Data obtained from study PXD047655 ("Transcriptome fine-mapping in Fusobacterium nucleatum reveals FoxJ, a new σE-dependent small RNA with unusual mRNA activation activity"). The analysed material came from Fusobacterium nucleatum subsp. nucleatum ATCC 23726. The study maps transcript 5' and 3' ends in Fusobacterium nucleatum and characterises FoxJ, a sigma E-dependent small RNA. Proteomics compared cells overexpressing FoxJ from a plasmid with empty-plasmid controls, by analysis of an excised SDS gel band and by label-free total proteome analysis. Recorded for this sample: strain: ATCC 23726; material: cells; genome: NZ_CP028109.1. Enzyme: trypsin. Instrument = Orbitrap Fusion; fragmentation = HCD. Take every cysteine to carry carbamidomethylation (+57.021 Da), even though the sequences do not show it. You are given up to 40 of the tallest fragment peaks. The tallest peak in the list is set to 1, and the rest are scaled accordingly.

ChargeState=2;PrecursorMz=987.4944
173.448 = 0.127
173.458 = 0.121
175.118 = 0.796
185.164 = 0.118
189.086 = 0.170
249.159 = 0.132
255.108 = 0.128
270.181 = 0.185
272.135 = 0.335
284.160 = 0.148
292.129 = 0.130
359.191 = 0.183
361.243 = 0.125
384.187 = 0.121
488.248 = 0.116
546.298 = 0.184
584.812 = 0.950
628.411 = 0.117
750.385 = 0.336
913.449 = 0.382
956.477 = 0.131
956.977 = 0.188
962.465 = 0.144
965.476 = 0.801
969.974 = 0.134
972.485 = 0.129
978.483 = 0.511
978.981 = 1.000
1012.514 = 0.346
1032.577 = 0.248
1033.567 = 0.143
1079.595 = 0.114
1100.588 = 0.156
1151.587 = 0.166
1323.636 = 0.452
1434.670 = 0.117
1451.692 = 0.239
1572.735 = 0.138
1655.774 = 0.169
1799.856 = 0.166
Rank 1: TSIGFQGDRVYGFSGINR - very strong, 99%
Formula: C87H132N26O27 | Explained intensity: 68% | Backbone bonds with an ion: 9 of 17 | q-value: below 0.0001 | Protein: META domain protein (HMPREF0397_1592, D5REF7) | Measured neutral mass: 1972.974 Da
Matched peaks: 978.981 [precursor-NH3^2+], 584.812 [y10^2+], 175.118 [y1], 978.483 [precursor-H2O^2+], 1323.636 [y12-NH3], 913.449 [y8], 1012.514 [y9], 750.385 [y7], 272.135 [y2-NH3], 1451.692 [y13-NH3], 546.298 [y5], 359.191 [b4], 189.086 [b2], 1655.774 [y15-NH3], 1799.856 [b17], 1151.587 [y10-NH3], 284.160 [b3-H2O], 962.465 [b9], 1572.735 [b15], 292.129 [internal-GFS], 488.248 [b5-H2O]